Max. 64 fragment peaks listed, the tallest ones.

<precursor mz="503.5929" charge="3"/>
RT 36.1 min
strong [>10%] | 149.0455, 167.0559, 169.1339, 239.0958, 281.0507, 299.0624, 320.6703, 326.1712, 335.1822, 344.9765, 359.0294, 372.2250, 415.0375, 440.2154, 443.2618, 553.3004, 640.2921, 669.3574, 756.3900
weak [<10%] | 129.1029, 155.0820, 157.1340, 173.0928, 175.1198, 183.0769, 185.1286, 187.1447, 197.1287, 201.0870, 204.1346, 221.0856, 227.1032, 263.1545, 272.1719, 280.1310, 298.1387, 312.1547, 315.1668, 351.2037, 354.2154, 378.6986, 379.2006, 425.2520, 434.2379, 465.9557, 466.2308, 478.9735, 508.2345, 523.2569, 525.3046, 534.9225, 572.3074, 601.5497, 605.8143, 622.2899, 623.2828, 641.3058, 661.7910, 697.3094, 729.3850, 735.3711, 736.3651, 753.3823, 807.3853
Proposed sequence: Q[Deamidated]APVENISPEAPAGK
Confidence: 0.98
Mods: deamidation on Q1
Calculated mass: 1507.7518 Da
Precursor error: +3.3 ppm
Matched intensity: 54%
Source protein: Uncharacterized protein C19orf44 (C19orf44, Q9H6X5)
Measured neutral mass: 1507.757 Da
Residues the ladder does not order: Q1-A2, V4-N6, P12-A13, G14-K15
Assigned peaks: y2 +GK (204.13), y4 +PA (372.23), y5 +A (443.26), y6 +E (572.31), y7 +P (669.36), y7 2+ (335.18), y8 +S (756.39), y8 2+ (378.70), b2 +Q[Deamidated]A (201.09), b3 +P (298.14), b6 +VEN (640.29), b7 +I (753.38), y1-H2O (129.10), y4-H2O (354.22), b2-H2O (183.08), b3-H2O (280.13), b4-H2O (379.20), b6-H2O (622.29), b7-H2O (735.37), a2 (173.09), int(PV-CO) (169.13), int(PV) (197.13), int(PE) (227.10), int(NIS) (315.17), int(PVE) (326.17), int(PVEN) (440.22), int(PEAPA) (466.23), int(PVENI) (553.30)

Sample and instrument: Source organism: Homo sapiens. Protease used: trypsin. Peptides were fragmented with HCD.